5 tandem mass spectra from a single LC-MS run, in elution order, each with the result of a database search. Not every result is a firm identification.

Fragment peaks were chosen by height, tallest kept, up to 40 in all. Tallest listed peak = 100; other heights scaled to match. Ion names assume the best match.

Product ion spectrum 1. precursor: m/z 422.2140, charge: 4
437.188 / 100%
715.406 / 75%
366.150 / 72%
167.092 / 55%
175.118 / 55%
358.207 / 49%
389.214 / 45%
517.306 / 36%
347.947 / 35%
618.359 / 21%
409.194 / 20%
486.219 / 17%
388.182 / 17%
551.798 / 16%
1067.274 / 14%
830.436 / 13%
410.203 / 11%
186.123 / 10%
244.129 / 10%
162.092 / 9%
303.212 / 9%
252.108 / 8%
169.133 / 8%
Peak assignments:
  175.118 y1 +R
  389.214 y3 +VD
  517.306 y4 +K
  618.359 y5 +T
  715.406 y6 +P
  358.207 y6 2+
  830.436 y7 +D
  551.798 y10 2+ +SGK
  252.108 b2 +[+57.0215]-HG
  366.150 b4 +GG
  437.188 b5 +A
  486.219 b10 2+
  167.092 a1
  409.194 a5
  186.123 internal GK
  244.129 internal KD
  388.182 internal SGKD
Candidate: [+57.0215]-HGGGAFSGKDPTKVDR
Assignment confidence: about even, 50%
Runners-up: H[+57.0215]GGGAFSGKDPTKVDR (less likely, 25%); none of these (less likely, 25%)
These differ only in where the modification sits.

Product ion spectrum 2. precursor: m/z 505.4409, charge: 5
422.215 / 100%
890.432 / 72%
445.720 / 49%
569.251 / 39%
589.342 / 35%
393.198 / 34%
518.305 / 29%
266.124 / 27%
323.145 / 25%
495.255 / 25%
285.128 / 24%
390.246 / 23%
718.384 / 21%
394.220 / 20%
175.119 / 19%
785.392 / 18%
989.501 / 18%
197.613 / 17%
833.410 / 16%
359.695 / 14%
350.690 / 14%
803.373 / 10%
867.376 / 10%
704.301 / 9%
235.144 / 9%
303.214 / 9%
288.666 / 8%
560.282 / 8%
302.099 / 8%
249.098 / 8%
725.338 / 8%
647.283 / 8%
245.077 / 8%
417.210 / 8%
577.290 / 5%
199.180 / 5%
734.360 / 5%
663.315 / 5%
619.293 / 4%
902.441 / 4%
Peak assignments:
  175.119 y1 +R
  303.214 y2 +K
  390.246 y3 +S
  518.305 y4 +Q
  589.342 y5 +A
  718.384 y6 +E
  359.695 y6 2+
  833.410 y7 +D
  417.210 y7 2+
  890.432 y8 +G
  445.720 y8 2+
  989.501 y9 +V
  495.255 y9 2+
  619.293 y17 3+
  266.124 b2 +HQ
  323.145 b3 +G
  422.215 b4 +V
  569.251 b5 +M[+15.9949]
  285.128 b5 2+
  725.338 b7 +VG
  350.690 y6-H2O 2+
  249.098 b2-NH3
  394.220 a4
  245.077 internal DE
  302.099 internal GDE
Candidate: HQGVM[+15.9949]VGMGQKDSYVGDEAQSKR
Assignment confidence: highly likely, 90%

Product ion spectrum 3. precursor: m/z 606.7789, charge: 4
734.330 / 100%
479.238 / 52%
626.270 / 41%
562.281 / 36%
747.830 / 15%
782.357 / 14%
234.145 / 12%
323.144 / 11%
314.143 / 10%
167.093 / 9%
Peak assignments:
  234.145 y2 +SK
  562.281 y5 +EAQ
  734.330 y7 +GD
  323.144 b2 +[+57.0215]-HQ
  479.238 b4 +GV
  626.270 b5 +M[+15.9949]
  782.357 b7 +VG
  747.830 y14-NH3 2+
  167.093 a1
Candidate: [+57.0215]-HQGVM[+15.9949]VGMGQKDSYVGDEAQSK
Assignment confidence: less likely, 35%
Runners-up: none of these (more likely than not, 65%)

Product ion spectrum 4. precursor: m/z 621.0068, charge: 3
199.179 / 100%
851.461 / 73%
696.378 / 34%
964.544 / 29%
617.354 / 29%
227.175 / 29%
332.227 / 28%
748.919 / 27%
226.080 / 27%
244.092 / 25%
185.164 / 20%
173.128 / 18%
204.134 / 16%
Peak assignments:
  332.227 y2 +K[+57.0215]K
  617.354 y5 +GLD
  851.461 y7 +AY
  964.544 y8 +L
  696.378 y13 2+
  227.175 b2 +II
  199.179 a2
  226.080 internal NE-H2O
  244.092 internal NE
Candidate: IINEPTAASLAYGLDK[+57.0215]K
Assignment confidence: less likely, 35%
Runners-up: IINEPTAASLAYGLDKK[+57.0215] (less likely, 5%); none of these (about even, 60%)
These differ only in where the modification sits.

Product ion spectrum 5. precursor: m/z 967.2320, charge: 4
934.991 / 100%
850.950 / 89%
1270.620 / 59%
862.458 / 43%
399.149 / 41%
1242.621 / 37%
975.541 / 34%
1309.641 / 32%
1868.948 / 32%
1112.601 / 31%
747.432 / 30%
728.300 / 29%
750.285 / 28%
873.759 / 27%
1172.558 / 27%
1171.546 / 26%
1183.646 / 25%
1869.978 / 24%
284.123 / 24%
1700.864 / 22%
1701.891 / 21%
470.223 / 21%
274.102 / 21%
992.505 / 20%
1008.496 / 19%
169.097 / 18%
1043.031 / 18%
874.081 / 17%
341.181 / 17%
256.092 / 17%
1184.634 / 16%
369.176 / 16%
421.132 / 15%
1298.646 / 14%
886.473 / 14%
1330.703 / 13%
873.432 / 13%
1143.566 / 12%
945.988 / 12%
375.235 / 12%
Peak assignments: no ion series assigned
Candidate: no confident match

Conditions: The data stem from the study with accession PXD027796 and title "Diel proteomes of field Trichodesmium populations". The peptides come from proteins digested with trypsin. Instrument: Q Exactive HF.